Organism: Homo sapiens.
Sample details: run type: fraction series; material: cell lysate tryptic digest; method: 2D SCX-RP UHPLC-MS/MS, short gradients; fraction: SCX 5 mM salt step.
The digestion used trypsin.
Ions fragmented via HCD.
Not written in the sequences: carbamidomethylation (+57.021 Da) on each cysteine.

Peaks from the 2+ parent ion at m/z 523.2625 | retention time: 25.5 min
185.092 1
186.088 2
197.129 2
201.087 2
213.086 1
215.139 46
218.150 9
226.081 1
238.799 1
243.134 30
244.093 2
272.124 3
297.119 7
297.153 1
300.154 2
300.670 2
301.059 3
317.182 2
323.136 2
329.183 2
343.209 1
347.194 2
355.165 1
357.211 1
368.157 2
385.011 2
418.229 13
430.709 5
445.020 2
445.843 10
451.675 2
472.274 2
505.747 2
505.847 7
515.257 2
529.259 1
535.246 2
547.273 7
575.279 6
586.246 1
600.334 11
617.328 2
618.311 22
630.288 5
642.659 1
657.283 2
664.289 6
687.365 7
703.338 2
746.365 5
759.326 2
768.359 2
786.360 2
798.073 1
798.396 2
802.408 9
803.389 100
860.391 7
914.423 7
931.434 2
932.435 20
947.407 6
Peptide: LEGQAQ[Deamidated]AEAK
P(correct): 99%
Not ruled out: none in contention
Bond coverage: 8 of 9
From protein: Pescadillo homolog (PES1, O00541)
Residues: 250-259
Precursor neutral mass: 1044.510 Da
Order not shown by the fragments: A9-K10
Explained peaks: internal GQ at 186.088, internal AQ[Deamidated] at 201.087, a(2) at 215.139, y(2) at 218.150, b(2) at 243.134, internal AQ[Deamidated]A at 272.124, b(3) at 300.154, y(3)-H2O at 329.183, y(3) at 347.194, y(4) at 418.229, y(5)-H2O at 529.259, y(5) at 547.273, y(6) at 618.311, y(7) at 746.365, y(8)-NH3 at 786.360, y(8) at 803.389, y(9)-H2O at 914.423, y(9) at 932.435